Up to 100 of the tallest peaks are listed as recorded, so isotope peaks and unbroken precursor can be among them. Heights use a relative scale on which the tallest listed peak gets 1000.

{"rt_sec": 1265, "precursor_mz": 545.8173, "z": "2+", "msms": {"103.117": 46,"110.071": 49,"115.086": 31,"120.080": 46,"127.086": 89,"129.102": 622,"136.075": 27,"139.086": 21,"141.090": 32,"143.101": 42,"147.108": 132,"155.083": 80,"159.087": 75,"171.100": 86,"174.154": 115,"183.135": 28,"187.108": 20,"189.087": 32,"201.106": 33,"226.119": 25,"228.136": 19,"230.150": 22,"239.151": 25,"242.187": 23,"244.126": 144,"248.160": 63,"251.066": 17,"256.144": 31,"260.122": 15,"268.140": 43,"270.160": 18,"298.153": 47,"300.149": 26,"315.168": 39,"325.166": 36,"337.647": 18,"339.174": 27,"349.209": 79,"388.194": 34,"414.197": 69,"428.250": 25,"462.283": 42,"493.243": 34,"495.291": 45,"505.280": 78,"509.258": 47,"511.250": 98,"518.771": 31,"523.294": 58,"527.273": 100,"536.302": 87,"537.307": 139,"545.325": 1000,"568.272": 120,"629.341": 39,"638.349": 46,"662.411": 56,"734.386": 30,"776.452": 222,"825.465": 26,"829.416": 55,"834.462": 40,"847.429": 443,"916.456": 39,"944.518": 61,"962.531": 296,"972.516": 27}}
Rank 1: KWNSLLTTK
Probability: 0.99
Molecular formula: C50H83N13O14
Calculated mass: 1089.6182 Da
Mass error: +1.7 ppm
Matched intensity: 30%
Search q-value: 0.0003
Source protein: Cysteine proteinase 1, mitochondrial (LAP3, Q01532)
Location: 204-212
Neutral mass: 1089.620 Da
Peak identities:
y1-18	129.102
y2-18	230.150
y2	248.160
b2-17	298.153
int. NSL	315.168
y3	349.209
int. NSLL	428.250
precursor-17^2+	537.307
b5	629.341
y6	662.411
y7	776.452
b7-18	825.465
b8	944.518
y8	962.531

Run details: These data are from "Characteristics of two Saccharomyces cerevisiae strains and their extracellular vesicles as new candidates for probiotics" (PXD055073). The sample was prepared from Saccharomyces cerevisiae. Experimental condition: material: extracellular vesicles. The proteins were cleaved with trypsin. Instrument of acquisition: Q Exactive.